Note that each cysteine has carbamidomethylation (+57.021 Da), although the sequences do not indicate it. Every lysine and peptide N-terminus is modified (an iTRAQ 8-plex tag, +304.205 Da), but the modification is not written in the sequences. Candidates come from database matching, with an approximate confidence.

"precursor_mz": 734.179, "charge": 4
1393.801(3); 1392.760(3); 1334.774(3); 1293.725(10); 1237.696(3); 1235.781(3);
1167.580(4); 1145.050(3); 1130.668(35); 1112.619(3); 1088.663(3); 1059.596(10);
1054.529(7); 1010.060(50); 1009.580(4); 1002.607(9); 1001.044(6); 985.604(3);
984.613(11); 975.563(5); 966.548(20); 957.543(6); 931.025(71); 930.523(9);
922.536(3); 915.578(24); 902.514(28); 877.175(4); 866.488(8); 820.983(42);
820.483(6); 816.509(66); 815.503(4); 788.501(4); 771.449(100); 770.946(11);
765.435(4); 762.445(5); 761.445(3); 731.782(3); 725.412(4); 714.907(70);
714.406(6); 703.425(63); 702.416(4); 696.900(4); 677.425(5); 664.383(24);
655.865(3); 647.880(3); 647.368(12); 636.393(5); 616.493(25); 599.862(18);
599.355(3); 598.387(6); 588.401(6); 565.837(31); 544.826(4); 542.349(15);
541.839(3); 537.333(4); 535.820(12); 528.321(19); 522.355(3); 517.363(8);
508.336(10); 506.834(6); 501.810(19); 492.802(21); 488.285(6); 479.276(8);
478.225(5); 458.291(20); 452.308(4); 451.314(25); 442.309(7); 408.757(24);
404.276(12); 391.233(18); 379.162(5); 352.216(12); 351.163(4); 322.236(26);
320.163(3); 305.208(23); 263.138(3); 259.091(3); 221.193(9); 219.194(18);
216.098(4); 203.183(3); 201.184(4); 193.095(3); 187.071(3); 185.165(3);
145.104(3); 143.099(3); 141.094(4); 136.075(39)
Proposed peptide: VLADIVSAGYVLTEDAEKK (high)
PTMs: only the fixed ones
Monoisotopic mass: 2932.6889 Da
Bond coverage: 18 of 18
Neutral mass: 2932.687 Da
Order taken from the database: none
Ion assignments:
- imm Y, 136.075
- AD internal, 187.071
- SAG internal, 216.098
- YV internal, 263.138
- SAGY internal, 379.162
- b(1), 404.276
- y(2)²⁺, 442.309
- y(1), 451.314
- y(3)²⁺, 506.834
- b(2), 517.363
- y(4)²⁺, 542.349
- b(3), 588.401
- y(5)²⁺, 599.862
- y(6)-NH3²⁺, 655.865
- y(6)²⁺, 664.383
- b(4), 703.425
- y(7)²⁺, 714.907
- y(8)-H2O²⁺, 762.445
- y(8)²⁺, 771.449
- b(5), 816.509
- y(9)²⁺, 820.983
- y(10)²⁺, 902.514
- b(6), 915.578
- y(11)²⁺, 931.025
- y(12)-H2O²⁺, 957.543
- y(12)²⁺, 966.548
- b(7), 1002.607
- y(13)²⁺, 1010.060
- y(14)²⁺, 1059.596
- b(9), 1130.668
- b(10), 1293.725

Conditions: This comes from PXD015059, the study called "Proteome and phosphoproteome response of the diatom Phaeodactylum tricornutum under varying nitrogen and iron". Organism of origin: Phaeodactylum tricornutum. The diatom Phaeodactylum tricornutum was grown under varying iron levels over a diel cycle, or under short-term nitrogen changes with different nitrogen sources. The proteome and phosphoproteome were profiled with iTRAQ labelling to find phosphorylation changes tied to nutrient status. Conditions of this sample: material: cells. Digestion: trypsin. MS/MS acquired on LTQ Orbitrap Velos.